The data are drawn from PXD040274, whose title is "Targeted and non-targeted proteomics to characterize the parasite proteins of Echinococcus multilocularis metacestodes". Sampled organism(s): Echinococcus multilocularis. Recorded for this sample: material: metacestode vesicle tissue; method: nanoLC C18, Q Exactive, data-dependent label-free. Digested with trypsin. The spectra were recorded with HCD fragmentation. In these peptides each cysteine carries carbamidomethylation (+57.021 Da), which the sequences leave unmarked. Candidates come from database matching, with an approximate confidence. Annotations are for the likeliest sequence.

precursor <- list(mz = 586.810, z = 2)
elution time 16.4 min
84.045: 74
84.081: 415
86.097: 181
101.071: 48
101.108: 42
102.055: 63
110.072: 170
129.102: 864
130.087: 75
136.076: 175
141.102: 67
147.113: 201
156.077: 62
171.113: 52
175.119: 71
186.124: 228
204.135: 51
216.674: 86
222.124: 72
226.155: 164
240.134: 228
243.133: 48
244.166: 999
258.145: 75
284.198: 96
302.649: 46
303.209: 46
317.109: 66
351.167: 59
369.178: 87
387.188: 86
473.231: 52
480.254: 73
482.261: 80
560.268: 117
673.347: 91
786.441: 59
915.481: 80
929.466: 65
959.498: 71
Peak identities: 84.045: imm E-H2O | 84.081: imm K-NH3 | 86.097: imm L/I | 101.108: imm K | 102.055: a1 | 129.102: y1-H2O | 130.087: y1-NH3 | 147.113: y1 | 226.155: y2-H2O | 240.134: b2-H2O | 243.133: EL internal | 244.166: y2 | 258.145: b2 | 317.109: SGGD internal | 369.178: b3-H2O | 387.188: b3 | 473.231: y5 | 482.261: b4-H2O | 560.268: y6 | 673.347: y7 | 786.441: y8 | 915.481: y9 | 929.466: b9
Proposed sequence: EKELLSGGDPK
Conf.: 99%
Modified residues: none; Cleavages seen: 7 of 10; Source protein: KH domain containing RNA binding signal (EmuJ_000507000, A0A068XZB5); Organism: Echinococcus multilocularis